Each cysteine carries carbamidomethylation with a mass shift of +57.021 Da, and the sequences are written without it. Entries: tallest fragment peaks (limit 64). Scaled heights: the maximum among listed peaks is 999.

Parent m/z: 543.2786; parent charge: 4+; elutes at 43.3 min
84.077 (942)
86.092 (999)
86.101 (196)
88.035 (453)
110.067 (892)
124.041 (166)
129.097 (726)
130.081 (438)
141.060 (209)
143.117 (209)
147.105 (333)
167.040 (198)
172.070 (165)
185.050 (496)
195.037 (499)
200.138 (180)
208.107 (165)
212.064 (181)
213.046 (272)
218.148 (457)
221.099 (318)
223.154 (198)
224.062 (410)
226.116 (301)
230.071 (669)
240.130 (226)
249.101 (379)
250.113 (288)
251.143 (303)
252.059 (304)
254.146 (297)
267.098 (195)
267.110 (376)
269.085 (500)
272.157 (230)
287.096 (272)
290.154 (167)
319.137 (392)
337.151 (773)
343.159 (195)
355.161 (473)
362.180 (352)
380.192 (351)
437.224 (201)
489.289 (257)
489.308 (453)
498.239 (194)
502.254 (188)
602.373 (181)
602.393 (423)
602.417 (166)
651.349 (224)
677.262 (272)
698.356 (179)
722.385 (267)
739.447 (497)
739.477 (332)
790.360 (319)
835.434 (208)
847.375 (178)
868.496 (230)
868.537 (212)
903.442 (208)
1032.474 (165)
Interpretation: DNGIGM[+15.9949]DKNDLIEHLGTIAK, probability 90%
Monoisotopic mass: 2169.0736 Da
Error: +5.4 ppm
Share of listed intensity explained: 20%
Backbone bonds with an ion: 8 of 19
Interpreted peaks: 218.148 (y2), 489.308 (y5), 602.393 (y6), 739.447 (y7), 868.496 (y8), 230.071 (b2), 287.096 (b3), 847.375 (b8), 200.138 (y2-H2O), 212.064 (b2-H2O), 213.046 (b2-NH3), 269.085 (b3-H2O)

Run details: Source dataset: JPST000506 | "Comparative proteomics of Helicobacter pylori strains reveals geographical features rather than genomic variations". Conditions of this sample: organism: Helicobacter pylori. The protein sample was treated with trypsin for digestion.